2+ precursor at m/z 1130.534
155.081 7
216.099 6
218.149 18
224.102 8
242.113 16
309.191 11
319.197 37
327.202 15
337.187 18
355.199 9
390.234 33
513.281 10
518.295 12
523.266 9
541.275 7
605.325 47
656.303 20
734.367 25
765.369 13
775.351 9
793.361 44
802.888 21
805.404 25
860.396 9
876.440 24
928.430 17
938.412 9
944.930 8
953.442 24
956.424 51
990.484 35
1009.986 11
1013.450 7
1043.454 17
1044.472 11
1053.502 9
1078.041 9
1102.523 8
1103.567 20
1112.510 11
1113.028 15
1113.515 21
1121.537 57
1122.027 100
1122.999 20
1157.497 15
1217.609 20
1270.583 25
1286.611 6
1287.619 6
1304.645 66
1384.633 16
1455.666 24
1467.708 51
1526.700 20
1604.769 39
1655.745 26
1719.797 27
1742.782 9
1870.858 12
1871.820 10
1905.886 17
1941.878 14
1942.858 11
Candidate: GPSIWDHYSNLNAAESQATAK [0.99]
Modifications: none | Share of listed intensity explained: 89% | Measured neutral mass: 2259.053 Da | Order not fixed by the main ion series: G1-P2, A20-K21
Interpreted peaks: p-17^2+ (1122.027) | y13 (1304.645) | p-18^2+ (1121.537) | b8 (956.424) | y14 (1467.708) | y6 (605.325) | b7 (793.361) | y15 (1604.769) | y3 (319.197) | y10 (990.484) | y4 (390.234) | y16 (1719.797) | b15 (1655.745) | y7 (734.367) | b11 (1270.583) | y8 (805.404) | b13 (1455.666) | y17^2+ (953.442) | y9 (876.440) | y15^2+ (802.888) | b14 (1526.700) | y12 (1217.609) | b6 (656.303) | y11 (1103.567) | y2 (218.149) | b4-18 (337.187) | a8 (928.430) | y17 (1905.886) | b9 (1043.454) | b12 (1384.633) | b3 (242.113) | a4 (327.202) | b10 (1157.497) | b18 (1941.878) | a7 (765.369) | y5 (518.295) | y18^2+ (1009.986) | a5 (513.281) | b5-18 (523.266) | y16^2+ (860.396) | b16 (1742.782) | b8-18 (938.412) | y19^2+ (1053.502) | b4 (355.199) | b7-18 (775.351) | b3-18 (224.102) | y17-17^2+ (944.930) | b19-17^2+ (1013.450) | b5 (541.275) | b2 (155.081) | y13-17 (1287.619) | int(SQ) (216.099)

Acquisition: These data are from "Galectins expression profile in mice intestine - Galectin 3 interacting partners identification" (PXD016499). Species: Mus musculus. Recorded for this sample: strain: C57BL/6; material: jejunum enterocytes. Proteins were digested with trypsin. MS/MS fragmentation: HCD.